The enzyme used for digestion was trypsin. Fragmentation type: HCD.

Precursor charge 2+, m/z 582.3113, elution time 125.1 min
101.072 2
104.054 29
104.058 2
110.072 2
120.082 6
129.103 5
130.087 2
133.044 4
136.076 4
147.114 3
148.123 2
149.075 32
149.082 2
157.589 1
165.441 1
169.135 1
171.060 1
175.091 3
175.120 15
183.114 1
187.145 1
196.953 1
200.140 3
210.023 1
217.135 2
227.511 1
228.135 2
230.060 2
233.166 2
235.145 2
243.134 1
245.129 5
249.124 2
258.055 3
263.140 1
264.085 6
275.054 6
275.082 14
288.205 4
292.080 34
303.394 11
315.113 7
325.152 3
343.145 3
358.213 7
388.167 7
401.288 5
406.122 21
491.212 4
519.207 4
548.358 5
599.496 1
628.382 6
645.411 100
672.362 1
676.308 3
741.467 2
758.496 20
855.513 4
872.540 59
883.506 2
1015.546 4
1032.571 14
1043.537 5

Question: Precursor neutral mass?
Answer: The expression (m/z − 1.00728) × 2 evaluates to 1162.608 Da.

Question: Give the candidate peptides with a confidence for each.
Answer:
* MC[Carbamidomethyl]NLPFLIR, 99%

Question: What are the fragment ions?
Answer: 175.12 -> y1 | 288.21 -> y2 | 401.29 -> y3 | 548.36 -> y4 | 645.41 -> y5 | 758.50 -> y6 | 872.54 -> y7 | 1032.57 -> y8 | 292.08 -> b2 | 406.12 -> b3 | 519.21 -> b4 | 628.38 -> y5-NH3 | 741.47 -> y6-NH3 | 855.51 -> y7-NH3 | 1015.55 -> y8-NH3 | 264.09 -> a2 | 491.21 -> a4 | 200.14 -> internal NL-CO | 217.14 -> internal PF-CO | 228.14 -> internal NL | 245.13 -> internal PF | 275.08 -> internal C[Carbamidomethyl]N | 358.21 -> internal LPF | 388.17 -> internal C[Carbamidomethyl]NL | 104.05 -> imm(M) | 120.08 -> imm(F) | 133.04 -> imm(C(cam))

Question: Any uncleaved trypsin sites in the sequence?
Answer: None were missed.

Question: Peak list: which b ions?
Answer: b2, b3 and b4.

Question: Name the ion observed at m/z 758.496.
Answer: That peak, m/z 758.496, is y6: the last 6 residues (LPFLIR), charge 1+.